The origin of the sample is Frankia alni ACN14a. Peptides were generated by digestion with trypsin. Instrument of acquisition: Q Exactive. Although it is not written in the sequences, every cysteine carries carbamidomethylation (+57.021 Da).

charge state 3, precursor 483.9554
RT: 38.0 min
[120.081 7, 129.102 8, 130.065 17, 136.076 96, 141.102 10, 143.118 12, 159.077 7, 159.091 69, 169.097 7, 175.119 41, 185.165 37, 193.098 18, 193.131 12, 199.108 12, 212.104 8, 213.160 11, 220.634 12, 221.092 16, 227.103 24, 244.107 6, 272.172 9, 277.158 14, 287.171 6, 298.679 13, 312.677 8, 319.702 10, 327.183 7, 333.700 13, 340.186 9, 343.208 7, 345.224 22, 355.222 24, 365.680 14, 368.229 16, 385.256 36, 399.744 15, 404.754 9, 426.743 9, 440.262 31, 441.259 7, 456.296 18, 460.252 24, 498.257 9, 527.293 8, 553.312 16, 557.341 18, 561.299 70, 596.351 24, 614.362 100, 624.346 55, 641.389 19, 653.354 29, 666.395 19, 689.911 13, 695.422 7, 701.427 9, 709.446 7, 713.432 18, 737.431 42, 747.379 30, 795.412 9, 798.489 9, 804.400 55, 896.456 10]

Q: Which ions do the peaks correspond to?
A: 175.119 is y(1), 385.256 is y(3), 193.131 is y(3)^2, 456.296 is y(4), 557.341 is y(5), 614.362 is y(6), 713.432 is y(7), 641.389 is y(12)^2, 689.911 is y(13)^2, 169.097 is b(2), 624.346 is b(6), 312.677 is b(6)^2, 737.431 is b(7), 368.229 is y(3)-NH3, 596.351 is y(6)-H2O, 298.679 is y(6)-H2O^2, 695.422 is y(7)-H2O, 404.754 is y(8)-H2O^2, 141.102 is a(2), 553.312 is int PGRLE, 666.395 is int PGRLEI

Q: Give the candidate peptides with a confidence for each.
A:
1) APGRLEIVGTAPLR, probability 99%
Likely also present: IVPELTGPNSPAPR, 3+, precursor 483.27. Ions: 213.160 is b(2), 272.172 is y(2), 343.208 is y(3), 440.262 is y(4), 527.293 is y(5), 795.412 is y(8), 896.456 is y(9)